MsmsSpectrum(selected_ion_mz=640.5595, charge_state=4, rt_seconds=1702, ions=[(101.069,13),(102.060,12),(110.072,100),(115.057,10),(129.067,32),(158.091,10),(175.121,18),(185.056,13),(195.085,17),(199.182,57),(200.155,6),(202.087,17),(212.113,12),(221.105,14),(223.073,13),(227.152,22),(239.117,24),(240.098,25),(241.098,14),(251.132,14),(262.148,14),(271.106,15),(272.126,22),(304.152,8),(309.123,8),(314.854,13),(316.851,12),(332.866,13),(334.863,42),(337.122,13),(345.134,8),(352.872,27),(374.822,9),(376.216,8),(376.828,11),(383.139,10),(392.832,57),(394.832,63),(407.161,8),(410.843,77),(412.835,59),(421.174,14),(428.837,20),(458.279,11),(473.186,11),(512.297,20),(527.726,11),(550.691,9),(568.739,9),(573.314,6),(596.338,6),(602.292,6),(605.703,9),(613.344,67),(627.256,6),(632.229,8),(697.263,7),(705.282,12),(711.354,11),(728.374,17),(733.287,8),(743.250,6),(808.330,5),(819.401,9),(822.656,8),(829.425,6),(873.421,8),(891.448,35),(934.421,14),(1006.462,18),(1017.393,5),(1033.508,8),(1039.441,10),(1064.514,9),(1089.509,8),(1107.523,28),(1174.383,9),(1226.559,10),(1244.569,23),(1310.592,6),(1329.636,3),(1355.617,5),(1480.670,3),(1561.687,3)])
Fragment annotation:
immonium H	110.072
y1-NH3	158.091
y1	175.121
a2	199.182
y2	262.148
y4	512.297
y5	613.344
y6-NH3	711.354
y6	728.374
y7-H2O	873.421
y7	891.448
y8	1006.462
y9-H2O	1089.509
y9	1107.523
y10-H2O	1226.559
y10	1244.569
y11-NH3	1355.617
Putative peptide: IISNSEQQVSTQHTDYDTHISR
Confidence in the match: fairly high
Could also be: -
PTMs: none
Formula: C106H167N33O41
Monoisotopic mass: 2558.1997 Da
Precursor error: +3.6 ppm
Intensity explained: 31%
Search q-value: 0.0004
Taxon: Corynebacterium glutamicum
Precursor neutral mass: 2558.209 Da
Order not shown by the fragments: I1-Q12, H19-I20

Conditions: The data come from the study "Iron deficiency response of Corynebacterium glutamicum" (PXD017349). The sample was prepared from Corynebacterium glutamicum ATCC 13032. Recorded for this sample: strain: ATCC 13032; genotype: wild type; material: cells; medium: glucose minimal medium; time: late exponential phase; treatment: regular iron; dose: 36 µM iron. Proteins were proteolysed with trypsin. MS instrument: TripleTOF 6600.